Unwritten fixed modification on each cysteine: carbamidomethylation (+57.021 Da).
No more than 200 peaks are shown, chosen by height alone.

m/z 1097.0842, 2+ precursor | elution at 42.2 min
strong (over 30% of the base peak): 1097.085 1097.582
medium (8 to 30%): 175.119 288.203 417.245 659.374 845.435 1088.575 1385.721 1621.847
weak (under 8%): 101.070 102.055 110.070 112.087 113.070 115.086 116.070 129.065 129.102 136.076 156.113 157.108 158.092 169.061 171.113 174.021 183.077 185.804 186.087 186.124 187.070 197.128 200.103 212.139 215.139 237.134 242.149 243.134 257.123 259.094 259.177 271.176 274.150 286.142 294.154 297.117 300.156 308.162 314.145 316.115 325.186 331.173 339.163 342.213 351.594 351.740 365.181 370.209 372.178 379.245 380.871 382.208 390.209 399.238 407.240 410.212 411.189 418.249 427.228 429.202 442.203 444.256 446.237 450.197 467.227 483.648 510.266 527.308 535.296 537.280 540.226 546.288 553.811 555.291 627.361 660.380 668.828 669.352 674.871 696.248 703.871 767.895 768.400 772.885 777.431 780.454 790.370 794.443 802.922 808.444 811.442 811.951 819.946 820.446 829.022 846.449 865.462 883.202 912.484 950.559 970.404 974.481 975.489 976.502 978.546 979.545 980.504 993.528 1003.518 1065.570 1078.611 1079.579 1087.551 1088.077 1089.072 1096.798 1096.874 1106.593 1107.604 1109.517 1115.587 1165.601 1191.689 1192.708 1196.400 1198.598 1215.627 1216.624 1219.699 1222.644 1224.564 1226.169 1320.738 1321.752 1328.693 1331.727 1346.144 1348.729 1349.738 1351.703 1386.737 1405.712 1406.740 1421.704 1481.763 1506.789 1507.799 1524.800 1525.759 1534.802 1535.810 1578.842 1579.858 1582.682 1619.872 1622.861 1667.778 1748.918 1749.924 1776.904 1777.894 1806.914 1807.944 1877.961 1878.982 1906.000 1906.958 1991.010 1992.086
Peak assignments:
y1 175.119
y2 288.203
y3 417.245
y4 546.288
y5 659.374
y7 845.435
y8 974.481
y9 1087.551
y10 1215.627
y11 1328.693
y12 1385.721
y14^2 819.946
y16^2 912.484
y17^2 976.502
b2 171.113
b3 242.149
b4 370.209
b5 427.228
b6 555.291
b8 808.444
b9 865.462
b10 978.546
b11 1106.593
b11^2 553.811
b12 1219.699
b13 1348.729
b13^2 674.871
b15 1534.802
b15^2 767.895
b17 1776.904
b18 1906.000
y1-H2O 157.108
y1-NH3 158.092
y2-NH3 271.176
y3-H2O 399.238
y10-NH3 1198.598
y13-NH3 1524.800
y14-NH3 1621.847
y14-NH3^2 811.442
y15-H2O 1748.918
y15-NH3 1749.924
y16-NH3 1806.914
y18-NH3^2 1003.518
b6-H2O 537.280
b13-NH3 1331.727
a4 342.213
a11 1078.611
a12 1191.689
a13 1320.738
a18 1877.961
prec-H2O^2 1088.077
prec-NH3^2 1088.575
prec^2 1097.085
internal-GA 129.065
internal-EG-H2O 169.061
internal-QG 186.087
internal-EG 187.070
internal-AQ 200.103
internal-LE-CO 215.139
internal-LE 243.134
internal-GAQ 257.123
internal-EE 259.094
internal-LEG 300.156
internal-QGQ 314.145
internal-EGE 316.115
internal-ELE 372.178
imm(Q) 101.070
imm(E) 102.055
imm(R-NH3) 112.087
y3 13C 418.249
y5 13C 660.380
b15^2 13C 768.400
y14^2 13C 820.446
y8 13C 975.489
b10 13C 979.545
prec-NH3^2 13C 1089.072
prec^2 13C 1097.582
b11 13C 1107.604
y10 13C 1216.624
a13 13C 1321.752
b13 13C 1349.738
b15 13C 1535.810
y14-NH3 13C 1622.861
b17 13C 1777.894
Putative peptide: IGAQGQPRGLQLEGELEELR - 99%
Modified residues: none
Chemical formula: C93H157N29O32
Theoretical neutral mass: 2192.1549 Da
Intensity explained: 74%
Bond coverage: 16 of 19

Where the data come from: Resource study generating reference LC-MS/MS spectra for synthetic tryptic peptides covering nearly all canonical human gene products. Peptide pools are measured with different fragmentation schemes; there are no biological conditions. Sample details: run type: standard. Fragmentation was done with HCD. These are synthetic peptides, not a digest.